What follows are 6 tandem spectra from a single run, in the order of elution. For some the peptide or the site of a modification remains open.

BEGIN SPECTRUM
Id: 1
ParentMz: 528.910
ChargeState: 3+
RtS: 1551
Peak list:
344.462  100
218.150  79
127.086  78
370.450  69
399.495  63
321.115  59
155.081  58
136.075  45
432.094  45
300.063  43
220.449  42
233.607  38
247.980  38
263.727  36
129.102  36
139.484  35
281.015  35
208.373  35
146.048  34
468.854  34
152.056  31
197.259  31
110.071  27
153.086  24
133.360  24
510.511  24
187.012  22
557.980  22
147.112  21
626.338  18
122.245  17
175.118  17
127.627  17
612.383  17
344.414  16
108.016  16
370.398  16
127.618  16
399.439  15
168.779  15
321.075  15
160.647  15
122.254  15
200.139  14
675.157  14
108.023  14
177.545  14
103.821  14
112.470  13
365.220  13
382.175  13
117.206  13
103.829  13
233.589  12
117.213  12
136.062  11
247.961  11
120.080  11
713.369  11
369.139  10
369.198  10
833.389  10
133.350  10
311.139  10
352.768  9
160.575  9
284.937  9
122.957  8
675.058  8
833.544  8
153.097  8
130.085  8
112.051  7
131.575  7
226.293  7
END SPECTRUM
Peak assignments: 175.118 (y1); 369.198 (y3); 626.338 (y6); 713.369 (y7); 155.081 (b2); 833.389 (y8-NH3); 127.086 (a2); 110.071 (Imm-H); 136.075 (Imm-Y)
Best hit: GPYESGSGHSSGLGHR (confidence 0.50); else anything else (confidence 0.50)

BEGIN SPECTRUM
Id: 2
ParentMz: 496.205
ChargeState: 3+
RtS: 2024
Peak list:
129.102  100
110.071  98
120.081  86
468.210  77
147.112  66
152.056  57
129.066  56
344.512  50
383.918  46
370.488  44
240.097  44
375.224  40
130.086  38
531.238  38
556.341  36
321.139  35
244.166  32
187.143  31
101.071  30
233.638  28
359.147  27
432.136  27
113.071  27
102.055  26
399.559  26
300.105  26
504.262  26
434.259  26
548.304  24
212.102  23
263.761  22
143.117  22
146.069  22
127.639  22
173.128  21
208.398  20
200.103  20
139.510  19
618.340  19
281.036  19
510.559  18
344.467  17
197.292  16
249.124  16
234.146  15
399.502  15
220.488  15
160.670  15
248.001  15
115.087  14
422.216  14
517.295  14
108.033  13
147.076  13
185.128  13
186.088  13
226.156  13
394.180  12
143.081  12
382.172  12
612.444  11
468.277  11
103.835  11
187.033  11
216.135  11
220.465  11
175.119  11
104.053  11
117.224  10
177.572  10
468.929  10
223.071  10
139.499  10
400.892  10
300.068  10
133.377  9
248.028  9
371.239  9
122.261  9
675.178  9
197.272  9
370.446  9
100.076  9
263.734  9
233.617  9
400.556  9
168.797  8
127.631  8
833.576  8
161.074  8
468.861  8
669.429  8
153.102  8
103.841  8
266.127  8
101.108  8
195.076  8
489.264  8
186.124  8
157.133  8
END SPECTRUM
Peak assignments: none made
Best hit: none found

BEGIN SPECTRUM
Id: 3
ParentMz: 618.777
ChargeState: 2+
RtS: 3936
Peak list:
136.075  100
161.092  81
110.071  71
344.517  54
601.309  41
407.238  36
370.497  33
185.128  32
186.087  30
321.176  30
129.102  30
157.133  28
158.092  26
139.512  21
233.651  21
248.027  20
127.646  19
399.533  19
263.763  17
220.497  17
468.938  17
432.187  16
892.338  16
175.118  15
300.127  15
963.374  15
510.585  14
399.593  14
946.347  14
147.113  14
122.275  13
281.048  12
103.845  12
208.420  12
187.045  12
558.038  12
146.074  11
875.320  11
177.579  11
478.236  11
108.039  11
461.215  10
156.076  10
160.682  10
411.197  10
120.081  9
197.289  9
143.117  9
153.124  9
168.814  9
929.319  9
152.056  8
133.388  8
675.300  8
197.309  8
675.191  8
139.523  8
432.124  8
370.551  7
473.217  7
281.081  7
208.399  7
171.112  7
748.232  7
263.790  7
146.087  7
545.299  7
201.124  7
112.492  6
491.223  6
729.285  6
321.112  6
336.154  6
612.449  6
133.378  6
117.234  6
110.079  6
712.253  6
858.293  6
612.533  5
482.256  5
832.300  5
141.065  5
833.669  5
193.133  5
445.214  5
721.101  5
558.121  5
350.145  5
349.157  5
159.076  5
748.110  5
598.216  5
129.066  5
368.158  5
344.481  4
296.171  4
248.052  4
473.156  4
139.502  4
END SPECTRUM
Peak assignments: none made
Best hit: unassigned

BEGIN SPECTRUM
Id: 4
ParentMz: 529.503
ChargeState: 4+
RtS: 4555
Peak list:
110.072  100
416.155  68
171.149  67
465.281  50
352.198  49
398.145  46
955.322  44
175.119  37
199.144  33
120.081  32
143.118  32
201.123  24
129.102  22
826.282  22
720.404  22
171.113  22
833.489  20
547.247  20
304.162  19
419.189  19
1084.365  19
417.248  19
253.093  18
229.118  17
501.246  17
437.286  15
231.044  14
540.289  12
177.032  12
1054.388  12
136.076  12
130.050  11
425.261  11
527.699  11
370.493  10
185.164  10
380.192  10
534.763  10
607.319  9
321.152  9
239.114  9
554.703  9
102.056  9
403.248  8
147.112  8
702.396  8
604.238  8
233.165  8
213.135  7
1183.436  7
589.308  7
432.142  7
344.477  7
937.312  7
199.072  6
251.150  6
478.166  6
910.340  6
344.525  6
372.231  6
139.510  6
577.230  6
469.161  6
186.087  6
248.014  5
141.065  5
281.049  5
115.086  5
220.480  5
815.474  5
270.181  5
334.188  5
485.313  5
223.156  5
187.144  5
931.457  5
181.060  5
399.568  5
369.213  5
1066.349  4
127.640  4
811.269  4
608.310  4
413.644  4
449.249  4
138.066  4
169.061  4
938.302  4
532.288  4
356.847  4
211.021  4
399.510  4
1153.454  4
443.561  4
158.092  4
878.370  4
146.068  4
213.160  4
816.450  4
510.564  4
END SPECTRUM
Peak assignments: none made
Best hit: none found

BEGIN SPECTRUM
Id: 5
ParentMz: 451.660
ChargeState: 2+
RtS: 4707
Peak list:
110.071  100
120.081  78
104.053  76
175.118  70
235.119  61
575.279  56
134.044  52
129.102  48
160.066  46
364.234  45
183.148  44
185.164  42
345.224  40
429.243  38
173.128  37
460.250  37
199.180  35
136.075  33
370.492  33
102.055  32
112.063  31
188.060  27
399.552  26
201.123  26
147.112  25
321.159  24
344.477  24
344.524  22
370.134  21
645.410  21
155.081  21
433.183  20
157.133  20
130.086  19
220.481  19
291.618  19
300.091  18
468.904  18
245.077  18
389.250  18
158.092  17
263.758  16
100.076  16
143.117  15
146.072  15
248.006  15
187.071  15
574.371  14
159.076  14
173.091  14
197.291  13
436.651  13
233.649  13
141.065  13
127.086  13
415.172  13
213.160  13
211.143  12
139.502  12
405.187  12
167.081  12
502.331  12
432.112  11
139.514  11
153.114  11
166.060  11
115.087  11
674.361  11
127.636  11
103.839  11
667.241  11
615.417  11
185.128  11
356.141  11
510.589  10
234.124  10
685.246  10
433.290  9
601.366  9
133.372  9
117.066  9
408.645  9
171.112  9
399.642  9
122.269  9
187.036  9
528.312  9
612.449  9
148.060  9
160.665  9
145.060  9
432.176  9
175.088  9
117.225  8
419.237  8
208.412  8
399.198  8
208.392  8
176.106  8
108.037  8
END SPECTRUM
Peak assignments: none made
Best hit: none found

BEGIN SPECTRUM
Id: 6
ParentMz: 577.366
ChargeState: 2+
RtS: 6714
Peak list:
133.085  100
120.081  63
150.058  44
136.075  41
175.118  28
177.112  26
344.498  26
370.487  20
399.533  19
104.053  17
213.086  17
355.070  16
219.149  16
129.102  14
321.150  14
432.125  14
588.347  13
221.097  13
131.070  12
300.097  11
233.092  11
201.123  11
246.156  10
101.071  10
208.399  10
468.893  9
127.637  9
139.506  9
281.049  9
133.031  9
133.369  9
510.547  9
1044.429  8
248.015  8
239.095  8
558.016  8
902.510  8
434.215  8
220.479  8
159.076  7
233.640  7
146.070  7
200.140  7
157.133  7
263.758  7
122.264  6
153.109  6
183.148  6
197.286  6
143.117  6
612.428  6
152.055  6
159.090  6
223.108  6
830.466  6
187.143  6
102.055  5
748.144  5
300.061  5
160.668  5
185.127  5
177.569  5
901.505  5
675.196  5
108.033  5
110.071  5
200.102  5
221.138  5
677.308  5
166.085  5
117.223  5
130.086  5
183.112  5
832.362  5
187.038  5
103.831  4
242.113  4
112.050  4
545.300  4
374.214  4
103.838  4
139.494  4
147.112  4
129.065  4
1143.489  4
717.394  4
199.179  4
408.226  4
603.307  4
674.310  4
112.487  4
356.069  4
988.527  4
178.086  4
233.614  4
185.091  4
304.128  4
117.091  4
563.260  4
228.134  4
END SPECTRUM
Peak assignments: none made
Best hit: not identified

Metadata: Digestion was done with trypsin. The spectra were recorded on Q Exactive.